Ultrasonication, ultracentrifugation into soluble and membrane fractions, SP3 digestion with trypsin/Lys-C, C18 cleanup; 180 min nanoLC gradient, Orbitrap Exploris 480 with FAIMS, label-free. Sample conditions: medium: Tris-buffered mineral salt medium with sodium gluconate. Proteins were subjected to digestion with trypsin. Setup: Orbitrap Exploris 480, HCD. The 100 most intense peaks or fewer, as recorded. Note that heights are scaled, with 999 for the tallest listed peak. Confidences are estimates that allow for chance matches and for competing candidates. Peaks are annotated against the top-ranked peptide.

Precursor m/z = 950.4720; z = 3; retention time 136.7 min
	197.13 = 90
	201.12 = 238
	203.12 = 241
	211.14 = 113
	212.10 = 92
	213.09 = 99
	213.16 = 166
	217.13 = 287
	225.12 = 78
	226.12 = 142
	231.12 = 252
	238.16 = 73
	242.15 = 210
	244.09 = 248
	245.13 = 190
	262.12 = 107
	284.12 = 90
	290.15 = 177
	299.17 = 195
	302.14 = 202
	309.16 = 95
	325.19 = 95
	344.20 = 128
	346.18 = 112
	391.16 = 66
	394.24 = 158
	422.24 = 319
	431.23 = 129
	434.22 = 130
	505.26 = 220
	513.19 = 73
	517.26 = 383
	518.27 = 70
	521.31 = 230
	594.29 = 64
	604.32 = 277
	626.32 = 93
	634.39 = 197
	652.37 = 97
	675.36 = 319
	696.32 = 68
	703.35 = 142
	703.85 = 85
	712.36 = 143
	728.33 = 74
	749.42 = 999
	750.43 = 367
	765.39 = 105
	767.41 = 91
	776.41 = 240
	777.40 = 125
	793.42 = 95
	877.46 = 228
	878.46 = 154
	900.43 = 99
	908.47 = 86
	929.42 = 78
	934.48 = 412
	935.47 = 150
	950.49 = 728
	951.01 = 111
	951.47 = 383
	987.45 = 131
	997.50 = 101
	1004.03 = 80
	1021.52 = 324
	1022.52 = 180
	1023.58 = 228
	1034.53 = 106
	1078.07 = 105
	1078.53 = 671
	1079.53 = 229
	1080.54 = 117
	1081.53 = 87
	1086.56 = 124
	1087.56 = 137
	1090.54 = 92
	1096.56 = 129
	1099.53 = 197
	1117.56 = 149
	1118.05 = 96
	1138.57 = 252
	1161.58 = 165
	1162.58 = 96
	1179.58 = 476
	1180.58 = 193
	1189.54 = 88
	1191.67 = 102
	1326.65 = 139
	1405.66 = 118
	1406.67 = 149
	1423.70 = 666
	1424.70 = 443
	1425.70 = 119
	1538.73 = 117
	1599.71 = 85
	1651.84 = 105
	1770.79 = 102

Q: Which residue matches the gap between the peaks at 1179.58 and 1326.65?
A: Gap of 147.07 observed, consistent with residue mass 147.07 for phenylalanine (F).

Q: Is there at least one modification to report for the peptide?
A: Yes. To be listed: carbamidomethylation on C6 and carbamidomethylation on C26.

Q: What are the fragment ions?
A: y3 at 434.22; y4 at 505.26; y5 at 604.32; y6 at 675.36; y7 at 776.41; y8 at 877.46; y9 at 934.48; y10 at 1021.52; y11 at 1078.53; y12 at 1179.58; y13 at 1326.65; y14 at 1423.70; y14++ at 712.36; y15 at 1538.73; y22++ at 1086.56; b2 at 231.12; b3 at 344.20; b4 at 431.23; b9 at 929.42; b11 at 1099.53; y12-H2O at 1161.58; y14-NH3 at 1406.67; y14-H2O++ at 703.35; b11-H2O at 1081.53; a2 at 203.12; int. LS at 201.12; int. PGG at 212.10; int. DP at 213.09; int. VL at 213.16; int. PF-CO at 217.13; int. AVA at 242.15; int. PF at 245.13; int. PPGG at 309.16; int. PGGI at 325.19; int. PFT at 346.18; int. PPGGI at 422.24; int. PPGGIV at 521.31; y14-H2O++ isotope at 703.85; y8 isotope at 878.46; y10 isotope at 1022.52; y11 isotope at 1079.53; y11 2nd isotope at 1080.54; y12-H2O isotope at 1162.58; y12 isotope at 1180.58; y14 isotope at 1424.70; y14 2nd isotope at 1425.70

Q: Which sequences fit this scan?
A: MVLSSC[Carbamidomethyl]PPGGIVLDPFTGSGTTAVAC[Carbamidomethyl]VR
Confidence: 0.99

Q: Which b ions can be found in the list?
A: b2, b3, b4, b9 and b11.

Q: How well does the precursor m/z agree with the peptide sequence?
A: Error in ppm: +0.7 (calculated m/z 950.4713).

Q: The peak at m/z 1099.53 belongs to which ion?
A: Ion: b11. m/z: 1099.53. Corresponds to the first 11 residues (MVLSSCPPGGI), charge 1+.

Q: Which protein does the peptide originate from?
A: Methyltransferase (Rmet_2466, Q1LKI3), residues 223 to 250.